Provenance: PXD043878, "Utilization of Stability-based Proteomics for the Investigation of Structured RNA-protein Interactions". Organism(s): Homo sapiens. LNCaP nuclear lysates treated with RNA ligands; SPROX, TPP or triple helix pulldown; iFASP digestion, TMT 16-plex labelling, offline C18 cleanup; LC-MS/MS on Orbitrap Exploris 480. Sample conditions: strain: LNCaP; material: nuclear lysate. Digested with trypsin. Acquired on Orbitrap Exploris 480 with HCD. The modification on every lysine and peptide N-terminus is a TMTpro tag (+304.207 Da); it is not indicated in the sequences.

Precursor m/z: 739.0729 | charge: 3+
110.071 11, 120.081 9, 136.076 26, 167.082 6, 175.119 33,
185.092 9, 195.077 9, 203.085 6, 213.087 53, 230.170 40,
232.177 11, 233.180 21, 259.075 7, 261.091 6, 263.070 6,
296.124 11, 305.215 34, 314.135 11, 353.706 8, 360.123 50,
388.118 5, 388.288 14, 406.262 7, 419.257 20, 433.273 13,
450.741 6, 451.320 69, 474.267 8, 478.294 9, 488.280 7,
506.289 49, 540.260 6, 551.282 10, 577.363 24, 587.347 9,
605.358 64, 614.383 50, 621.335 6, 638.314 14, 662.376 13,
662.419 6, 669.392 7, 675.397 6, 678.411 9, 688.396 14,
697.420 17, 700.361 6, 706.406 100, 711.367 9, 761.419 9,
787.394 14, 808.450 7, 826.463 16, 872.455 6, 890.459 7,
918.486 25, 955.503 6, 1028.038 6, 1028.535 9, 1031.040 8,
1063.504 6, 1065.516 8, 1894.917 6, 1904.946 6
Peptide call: GCGVVKFESPEVAER
Probability correct: 90%
Also possible: nothing close
Chemical formula: C85[13C]14H161N21[15N]4O29S | Precursor mass error: +0.2 ppm | Source protein: Heterogeneous nuclear ribonucleoprotein M (HNRNPM, P52272) | Residues: 693-707 | Protein's organism: Homo sapiens
Fragment assignments:
175.12 y1
474.27 y4
700.36 y6
787.39 y7
1063.50 y9
621.34 b4
918.49 y14-H2O 2+
120.08 imm(F)
305.22 tag ion